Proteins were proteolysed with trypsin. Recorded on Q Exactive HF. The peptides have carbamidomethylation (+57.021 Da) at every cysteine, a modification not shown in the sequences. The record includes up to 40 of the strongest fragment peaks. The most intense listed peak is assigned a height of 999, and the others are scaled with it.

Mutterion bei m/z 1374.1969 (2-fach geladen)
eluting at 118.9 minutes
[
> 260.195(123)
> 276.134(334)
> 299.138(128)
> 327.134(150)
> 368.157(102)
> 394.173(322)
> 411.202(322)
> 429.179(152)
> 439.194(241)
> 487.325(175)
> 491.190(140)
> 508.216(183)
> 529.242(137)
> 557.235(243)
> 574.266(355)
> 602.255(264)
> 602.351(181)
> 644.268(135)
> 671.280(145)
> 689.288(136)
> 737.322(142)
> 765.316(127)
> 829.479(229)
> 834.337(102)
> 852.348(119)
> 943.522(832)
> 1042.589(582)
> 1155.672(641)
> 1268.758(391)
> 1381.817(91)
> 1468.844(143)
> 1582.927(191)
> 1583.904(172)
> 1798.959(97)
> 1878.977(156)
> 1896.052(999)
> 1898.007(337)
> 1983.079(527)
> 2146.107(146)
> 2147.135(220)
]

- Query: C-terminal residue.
  Lysine, K.

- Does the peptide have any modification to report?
  No, none.

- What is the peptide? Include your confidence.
  AGFYYYSPSENSLLLVNNIDQVIK
Conf.: 0.99

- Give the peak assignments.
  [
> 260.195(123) [y2]
> 276.134(334) [b3]
> 299.138(128) [internal YY-CO]
> 327.134(150) [internal YY]
> 368.157(102) [internal GFY]
> 394.173(322) [?]
> 411.202(322) [a4]
> 429.179(152) [?]
> 439.194(241) [b4]
> 487.325(175) [y4]
> 491.190(140) [?]
> 508.216(183) [?]
> 529.242(137) [?]
> 557.235(243) [?]
> 574.266(355) [a5]
> 602.255(264) [b5]
> 602.351(181) [y5]
> 644.268(135) [?]
> 671.280(145) [?]
> 689.288(136) [?]
> 737.322(142) [?]
> 765.316(127) [b6]
> 829.479(229) [y7]
> 834.337(102) [b7-H2O]
> 852.348(119) [b7]
> 943.522(832) [y8]
> 1042.589(582) [y9]
> 1155.672(641) [y10]
> 1268.758(391) [y11]
> 1381.817(91) [y12]
> 1468.844(143) [y13]
> 1582.927(191) [y14]
> 1583.904(172) [?]
> 1798.959(97) [y16]
> 1878.977(156) [?]
> 1896.052(999) [y17]
> 1898.007(337) [?]
> 1983.079(527) [y18]
> 2146.107(146) [y19]
> 2147.135(220) [?]
]

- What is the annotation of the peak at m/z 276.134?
  The ion b3 gives the peak at m/z 276.134; it corresponds to the first 3 residues (AGF), charge 1+.

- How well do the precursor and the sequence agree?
  Calculation gives m/z 1374.2000, hence an error of -2.2 ppm.

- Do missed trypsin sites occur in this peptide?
  No missed cleavages.